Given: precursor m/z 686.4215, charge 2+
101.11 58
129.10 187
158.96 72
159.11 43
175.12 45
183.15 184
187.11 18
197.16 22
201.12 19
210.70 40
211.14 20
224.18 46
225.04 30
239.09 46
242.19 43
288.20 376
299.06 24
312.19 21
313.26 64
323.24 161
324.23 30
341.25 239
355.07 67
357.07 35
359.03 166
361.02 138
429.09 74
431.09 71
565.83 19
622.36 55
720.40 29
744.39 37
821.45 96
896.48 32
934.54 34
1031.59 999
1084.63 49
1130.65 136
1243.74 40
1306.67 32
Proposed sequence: KLVPLTAFVDIR
Probability correct: 99%
Modified residues: none
Elemental formula: C65H110N16O16
Share of listed intensity explained: 69%
Bonds covered: 8 of 11
From protein: 7,8-dihydro-6-hydroxymethylpterin dimethyltransferase (NCAV_1734, A0A2K5ATD6)
Position in protein: 373-384
Protein's organism: Candidatus Nitrosocaldus
Neutral mass: 1370.828 Da
Ion assignments: a1 (101.11), y1 (175.12), PL-28 internal (183.15), PL internal (211.14), b2-18 (224.18), b2 (242.19), y2 (288.20), PLT internal (312.19), a3 (313.26), b3-18 (323.24), b3-17 (324.23), b3 (341.25), y10^2 (565.83), y6 (720.40), y7 (821.45), y8 (934.54), y9 (1031.59), b10 (1084.63), y10 (1130.65), y11 (1243.74)

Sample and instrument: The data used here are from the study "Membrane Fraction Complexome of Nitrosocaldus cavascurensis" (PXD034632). Taxonomy: Candidatus Nitrosocaldus cavascurensis. Cleavage enzyme: trypsin. Run on Q Exactive HF. These are deconvoluted peaks, so an ion of higher charge, the precursor included, can appear at its 1+ m/z.